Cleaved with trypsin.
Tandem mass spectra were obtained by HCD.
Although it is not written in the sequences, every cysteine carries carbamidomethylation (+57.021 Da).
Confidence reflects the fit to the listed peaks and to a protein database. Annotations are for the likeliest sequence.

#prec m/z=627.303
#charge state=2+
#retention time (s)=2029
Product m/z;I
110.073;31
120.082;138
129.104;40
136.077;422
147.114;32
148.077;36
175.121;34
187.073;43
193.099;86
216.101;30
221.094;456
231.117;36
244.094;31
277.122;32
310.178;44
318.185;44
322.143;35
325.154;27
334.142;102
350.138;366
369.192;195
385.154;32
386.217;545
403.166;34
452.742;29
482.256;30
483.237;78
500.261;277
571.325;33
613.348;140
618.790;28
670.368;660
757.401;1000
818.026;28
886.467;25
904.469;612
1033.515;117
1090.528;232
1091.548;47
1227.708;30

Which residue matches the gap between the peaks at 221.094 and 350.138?
gap=129.044; residue=glutamine (Q) with deamidation; residue mass=129.043

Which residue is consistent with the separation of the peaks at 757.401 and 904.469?
The spacing of 147.068 matches phenylalanine (F), whose residue mass is 147.068.

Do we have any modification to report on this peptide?
Yep: deamidation on Q3.

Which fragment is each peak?
175.121 = y1 +R, 386.217 = y4 +PGG, 500.261 = y5 +N, 613.348 = y6 +L, 670.368 = y7 +G, 757.401 = y8 +S, 904.469 = y9 +F, 452.742 = y9++, 1033.515 = y10 +Q[Deamidated], 1090.528 = y11 +G, 221.094 = b2 +YG, 350.138 = b3 +Q[Deamidated], 369.192 = y4-NH3, 483.237 = y5-NH3, 886.467 = y9-H2O, 193.099 = a2, 322.143 = a3, 618.790 = parent-NH3++, 187.073 = internal-GQ[Deamidated], 277.122 = internal-Q[Deamidated]F, 334.142 = internal-GQ[Deamidated]F, 120.082 = imm. F, 136.077 = imm. Y

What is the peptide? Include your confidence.
YGQ[Deamidated]FSGLNPGGR [99%]

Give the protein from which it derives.
Serine/threonine-protein phosphatase PP1-alpha catalytic subunit (PPP1CA, P62136), residues 306 to 317.

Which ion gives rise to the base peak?
The ion y8 accounts for m/z 757.401: the last 8 residues (SGLNPGGR), charge 1+.

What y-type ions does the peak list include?
y1, y4, y5, y6, y7, y8, y9, y10 and y11.